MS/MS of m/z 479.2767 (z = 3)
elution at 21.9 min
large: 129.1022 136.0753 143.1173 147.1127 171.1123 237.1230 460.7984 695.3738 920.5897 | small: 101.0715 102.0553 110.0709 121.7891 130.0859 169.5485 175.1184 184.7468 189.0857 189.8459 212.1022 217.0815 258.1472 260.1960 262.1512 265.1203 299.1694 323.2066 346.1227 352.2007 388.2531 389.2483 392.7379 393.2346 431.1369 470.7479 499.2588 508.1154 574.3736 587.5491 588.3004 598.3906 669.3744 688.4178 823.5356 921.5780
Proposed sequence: VASEEPPKPAVALK - 99%
Molecular formula: C65H110N16O20
Calculated monoisotopic mass: 1434.8082 Da
Mass error: +0.0 ppm
Share of listed intensity explained: 41%
Bonds covered: 7 of 13
Source protein: MICOS complex subunit (LOC103505869, A0A1S3CV66)
Residues: 212-225
Protein's organism: Diaphorina citri
Order not fixed by the main ion series: V1-A2, P7-K8, P9-A12
Peak annotations: 147.1127 [y1], 260.1960 [y2], 598.3906 [y6], 823.5356 [y8], 920.5897 [y9], 460.7984 [y9^2], 171.1123 [b2], 258.1472 [b3], 129.1022 [y1-H2O], 130.0859 [y1-NH3], 143.1173 [a2], 323.2066 [int PPK], 346.1227 [int SEE], 102.0553 [E immonium]

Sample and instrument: The sample comes from Diaphorina citri. Protease: trypsin. The peptides were measured on Q Exactive.